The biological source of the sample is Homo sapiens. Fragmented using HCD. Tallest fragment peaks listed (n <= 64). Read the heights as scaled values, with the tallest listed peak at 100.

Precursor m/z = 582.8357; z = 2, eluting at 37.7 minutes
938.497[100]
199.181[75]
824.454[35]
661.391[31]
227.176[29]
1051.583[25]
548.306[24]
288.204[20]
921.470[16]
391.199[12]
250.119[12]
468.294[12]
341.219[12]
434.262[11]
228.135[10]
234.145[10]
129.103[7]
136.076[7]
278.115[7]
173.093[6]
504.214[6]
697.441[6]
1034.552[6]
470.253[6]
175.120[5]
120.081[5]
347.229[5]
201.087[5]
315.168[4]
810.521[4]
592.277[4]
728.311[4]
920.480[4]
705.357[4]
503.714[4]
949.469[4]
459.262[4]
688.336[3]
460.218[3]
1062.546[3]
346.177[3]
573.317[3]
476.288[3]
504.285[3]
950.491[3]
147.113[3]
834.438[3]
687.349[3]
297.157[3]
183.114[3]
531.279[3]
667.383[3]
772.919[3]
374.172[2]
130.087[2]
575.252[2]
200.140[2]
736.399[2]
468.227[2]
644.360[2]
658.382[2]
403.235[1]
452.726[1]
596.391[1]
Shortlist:
- ILNYLNSLSK, 0.99
Modified residues: none
Fragment matches: {"938.50": "y8", "199.18": "a2", "824.45": "y7", "661.39": "y6", "227.18": "b2", "1051.58": "y9", "548.31": "y5", "921.47": "y8-NH3", "391.20": "internal-LNY", "250.12": "internal-NY-CO", "341.22": "b3", "434.26": "y4", "228.14": "internal-LN", "234.15": "y2", "129.10": "y1-H2O", "136.08": "imm. Y", "278.12": "internal-NY", "1034.55": "y9-NH3", "347.23": "y3", "315.17": "internal-LNS", "920.48": "y8-H2O", "476.29": "a4", "504.29": "b4", "147.11": "y1", "297.16": "internal-LNS-H2O", "531.28": "y5-NH3", "130.09": "y1-NH3", "200.14": "internal-LN-CO", "644.36": "y6-NH3"}